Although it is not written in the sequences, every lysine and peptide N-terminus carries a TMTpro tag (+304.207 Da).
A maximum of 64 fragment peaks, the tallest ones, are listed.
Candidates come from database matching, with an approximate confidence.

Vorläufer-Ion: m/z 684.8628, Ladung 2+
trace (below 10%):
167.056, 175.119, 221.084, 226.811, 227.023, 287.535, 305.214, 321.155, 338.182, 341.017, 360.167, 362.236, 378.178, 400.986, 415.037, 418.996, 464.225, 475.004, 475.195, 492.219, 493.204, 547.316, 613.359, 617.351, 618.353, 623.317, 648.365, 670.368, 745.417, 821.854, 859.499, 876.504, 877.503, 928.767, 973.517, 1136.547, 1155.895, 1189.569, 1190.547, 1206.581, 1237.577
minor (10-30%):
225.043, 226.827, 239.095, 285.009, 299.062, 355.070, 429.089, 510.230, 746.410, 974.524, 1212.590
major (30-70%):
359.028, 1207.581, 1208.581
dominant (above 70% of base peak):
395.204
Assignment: GQGAQLN(+0.98)GYR
Confidence: very strong
PTMs: deamidation on N7; Molecular formula: C52[13C]7H94N16[15N]2O19; Order taken from the database: Q2-G3
Fragment matches: {"395.20": "y3", "510.23": "y4", "974.52": "b7", "746.41": "b5", "493.20": "y4-NH3", "175.12": "y1", "859.50": "b6", "618.35": "b4", "492.22": "y4-H2O", "547.32": "b3", "362.24": "b1", "321.16": "y2-NH3", "378.18": "y3-NH3", "305.21": "intact tag", "623.32": "y5", "338.18": "y2"}

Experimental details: Digest: trypsin. The experiment used Orbitrap Fusion Lumos as its mass spectrometer.